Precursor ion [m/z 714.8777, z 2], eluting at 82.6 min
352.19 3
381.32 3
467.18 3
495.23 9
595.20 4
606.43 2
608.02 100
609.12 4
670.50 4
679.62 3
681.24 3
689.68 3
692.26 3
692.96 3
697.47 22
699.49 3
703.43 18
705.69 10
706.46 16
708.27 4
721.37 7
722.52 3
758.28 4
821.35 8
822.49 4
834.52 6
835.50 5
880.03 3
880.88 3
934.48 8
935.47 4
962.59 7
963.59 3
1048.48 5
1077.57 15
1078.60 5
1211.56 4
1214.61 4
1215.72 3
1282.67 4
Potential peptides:
- AE(+14.02)HDQLLLNYAK | 90%
Molecular formula: C64H101N17O20
Monoisotopic mass: 1427.7409 Da
Intensity explained: 74%
Bonds covered: 10 of 11
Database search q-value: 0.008
From protein: Lamin-B1 (Lmnb1, P14733)
Order not shown by the fragments: A1-E2
Fragment ions: b(3) (352.19), b(4) (467.18), y(4) (495.23), b(5) (595.20), y(10)^2+ (608.02), y(6)-H2O (703.43), prec-H2O^2+ (705.69), b(6) (708.27), y(6) (721.37), y(6) 13C (722.52), b(7) (821.35), b(7) 13C (822.49), y(7) (834.52), b(8) (934.48), b(8) 13C (935.47), y(8) (962.59), y(8) 13C (963.59), b(9) (1048.48), y(9) (1077.57), y(9) 13C (1078.60), b(10) (1211.56), y(10) (1214.61), y(10) 13C (1215.72), b(11) (1282.67)

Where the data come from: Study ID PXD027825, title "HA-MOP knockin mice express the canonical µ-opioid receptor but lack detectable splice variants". Organism: Mus musculus. Sample details: material: brain HA immunoprecipitate, HA-MOP gel band; genotype: HA-MOP knock-in (HA-tagged Oprm1); treatment: etonitazene; dose: 30 µg/kg i.p; time: 30 min; extract: anti-HA immunoprecipitation, in-gel tryptic digest. For digestion, trypsin was used. The measurements used LTQ Orbitrap Velos as the mass spectrometer and CID for fragmentation. Fragment masses are of low resolution, good to about 0.5 m/z.